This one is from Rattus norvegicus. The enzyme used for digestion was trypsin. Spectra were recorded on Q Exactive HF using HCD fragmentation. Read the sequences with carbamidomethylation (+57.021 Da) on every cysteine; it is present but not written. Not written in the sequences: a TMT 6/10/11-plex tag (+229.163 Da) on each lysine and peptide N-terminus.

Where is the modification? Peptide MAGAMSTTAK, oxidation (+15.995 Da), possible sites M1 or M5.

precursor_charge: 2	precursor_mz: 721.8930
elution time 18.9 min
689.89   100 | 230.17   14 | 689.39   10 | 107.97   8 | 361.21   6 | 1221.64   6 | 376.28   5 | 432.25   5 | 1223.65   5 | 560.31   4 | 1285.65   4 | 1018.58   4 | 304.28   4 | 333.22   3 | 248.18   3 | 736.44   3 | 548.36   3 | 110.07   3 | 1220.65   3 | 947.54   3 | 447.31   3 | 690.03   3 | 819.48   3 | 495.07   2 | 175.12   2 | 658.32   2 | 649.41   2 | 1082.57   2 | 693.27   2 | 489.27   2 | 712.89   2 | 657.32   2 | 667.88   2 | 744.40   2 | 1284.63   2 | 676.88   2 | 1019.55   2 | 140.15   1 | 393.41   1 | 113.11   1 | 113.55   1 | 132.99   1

The answer is M5, corresponding to MAGAM(+15.99)STTAK. On the basis of b1 at 361.21, b2 at 432.25 and b4 at 560.31, the site that fits is M5, not M1.

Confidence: high
Peak annotations:
376.28	y1
447.31	y2
548.36	y3
649.41	y4
736.44	y5
1082.57	y9
361.21	b1
432.25	b2
489.27	b3
560.31	b4
819.48	y6-CH4SO
947.54	y8-CH4SO
1018.58	y9-CH4SO
333.22	a1
689.89	prec-CH4SO^2+
712.89	prec-H2O^2+
230.17	cleaved tag